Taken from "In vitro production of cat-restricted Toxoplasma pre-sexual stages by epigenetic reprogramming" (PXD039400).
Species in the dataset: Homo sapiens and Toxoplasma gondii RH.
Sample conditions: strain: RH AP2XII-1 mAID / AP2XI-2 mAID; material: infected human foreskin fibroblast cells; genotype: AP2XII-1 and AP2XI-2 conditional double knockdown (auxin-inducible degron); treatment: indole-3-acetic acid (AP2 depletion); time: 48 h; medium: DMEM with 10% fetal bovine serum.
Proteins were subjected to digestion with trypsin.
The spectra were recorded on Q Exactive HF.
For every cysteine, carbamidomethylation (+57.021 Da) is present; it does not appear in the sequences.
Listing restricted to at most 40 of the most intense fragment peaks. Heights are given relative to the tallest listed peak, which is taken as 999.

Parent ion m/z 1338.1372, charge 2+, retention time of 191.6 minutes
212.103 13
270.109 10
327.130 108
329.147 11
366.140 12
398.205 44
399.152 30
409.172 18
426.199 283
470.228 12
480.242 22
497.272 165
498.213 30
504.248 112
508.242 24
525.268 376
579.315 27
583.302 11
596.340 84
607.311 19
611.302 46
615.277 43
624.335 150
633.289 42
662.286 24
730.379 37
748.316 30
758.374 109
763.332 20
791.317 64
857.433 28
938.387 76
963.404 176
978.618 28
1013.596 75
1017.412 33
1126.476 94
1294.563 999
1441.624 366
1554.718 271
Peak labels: {"504.25": "y4+", "633.29": "y5+", "748.32": "y6+", "963.40": "y8+", "1126.48": "y9+", "1294.56": "y11+", "1441.62": "y12+", "1554.72": "y13+", "426.20": "b4+", "525.27": "b5+", "624.34": "b6+", "615.28": "y5-H2O+", "409.17": "b4-NH3+", "508.24": "b5-NH3+", "607.31": "b6-NH3+", "398.21": "a4+", "497.27": "a5+", "596.34": "a6+", "212.10": "internal-PN", "270.11": "internal-PGD", "327.13": "internal-PND", "329.15": "internal-NDV", "399.15": "internal-PGDE", "611.30": "internal-PGDEVL"}
Peptide matches:
1. VPNDVVPGDEVLFPAYSQDEPEMK (0.90)
Molecular formula: C119H179N27O41S
Monoisotopic mass: 2674.2472 Da
Precursor mass error: +4.7 ppm
Backbone bonds with an ion: 11 of 23
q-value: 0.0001
Order not fixed by the main ion series: V1-D4, P7-V11, P14-A15, S17-Q18, P21-K24